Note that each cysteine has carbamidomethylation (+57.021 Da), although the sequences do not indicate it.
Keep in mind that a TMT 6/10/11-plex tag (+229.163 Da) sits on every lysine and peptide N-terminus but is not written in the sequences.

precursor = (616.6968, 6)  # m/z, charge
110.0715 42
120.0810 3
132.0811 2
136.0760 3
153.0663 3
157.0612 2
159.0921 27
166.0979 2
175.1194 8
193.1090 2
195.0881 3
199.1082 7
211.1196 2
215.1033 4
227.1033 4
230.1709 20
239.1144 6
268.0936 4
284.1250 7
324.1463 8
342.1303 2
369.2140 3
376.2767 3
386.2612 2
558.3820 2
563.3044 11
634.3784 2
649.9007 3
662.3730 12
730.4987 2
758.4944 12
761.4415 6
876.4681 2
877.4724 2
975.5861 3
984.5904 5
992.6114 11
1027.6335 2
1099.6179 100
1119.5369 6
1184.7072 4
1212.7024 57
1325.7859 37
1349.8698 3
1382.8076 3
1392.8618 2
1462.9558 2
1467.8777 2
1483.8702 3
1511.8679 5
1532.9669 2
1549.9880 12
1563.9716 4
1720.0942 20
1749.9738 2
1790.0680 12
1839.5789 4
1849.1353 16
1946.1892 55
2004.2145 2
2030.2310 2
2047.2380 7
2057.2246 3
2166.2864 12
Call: GKNPEDLIWHTPEGISIKPLYSKR
Certainty: very high
Molecular formula: C159[13C]16H280N38[15N]4O44
Mass error: -0.3 ppm
Matched intensity: 82%
Neutral mass: 3694.137 Da
Interpreted peaks: {"175.1194": "y1", "992.6114": "y6", "1349.8698": "y7", "1462.9558": "y8", "1549.9880": "y9", "1720.0942": "y11", "1849.1353": "y12", "1946.1892": "y13", "2047.2380": "y14", "758.4944": "b3", "984.5904": "b5", "1099.6179": "b6", "1212.7024": "b7", "1325.7859": "b8", "1511.8679": "b9", "1749.9738": "b11", "975.5861": "y6-NH3", "1532.9669": "y9-NH3", "2166.2864": "y15-H2O", "730.4987": "a3", "1184.7072": "a7", "1483.8702": "a9", "199.1082": "int. TP", "211.1196": "int. HT-CO", "227.1033": "int. PE", "239.1144": "int. HT", "284.1250": "int. PEG", "324.1463": "int. WH", "342.1303": "int. PED", "558.3820": "int. SIK", "110.0715": "Imm-H", "136.0760": "Imm-Y", "159.0921": "Imm-W", "230.1709": "cleaved tag"}

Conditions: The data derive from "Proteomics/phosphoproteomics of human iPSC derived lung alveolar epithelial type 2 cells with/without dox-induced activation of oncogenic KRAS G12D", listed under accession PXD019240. The sample was obtained from Homo sapiens. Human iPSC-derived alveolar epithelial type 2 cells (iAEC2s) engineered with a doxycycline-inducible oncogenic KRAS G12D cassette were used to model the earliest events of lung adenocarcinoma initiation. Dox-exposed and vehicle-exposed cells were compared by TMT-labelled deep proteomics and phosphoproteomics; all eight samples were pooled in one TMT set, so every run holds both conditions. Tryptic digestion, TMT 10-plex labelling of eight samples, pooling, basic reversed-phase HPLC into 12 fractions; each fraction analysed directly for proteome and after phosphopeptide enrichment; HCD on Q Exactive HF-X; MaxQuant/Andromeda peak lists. The sample: strain: iPSC line with NKX2-1 GFP and SFTPC tdTomato reporters; material: iPSC-derived alveolar epithelial type 2 cells; genotype: doxycycline-inducible KRAS G12D in AAVS1; extract: whole proteome; tmt mix: doxycycline vs vehicle. enzyme=trypsin. Instrument for these spectra: Q Exactive HF-X. Fragment peaks have been charge-reduced to 1+ wherever their charge could be determined.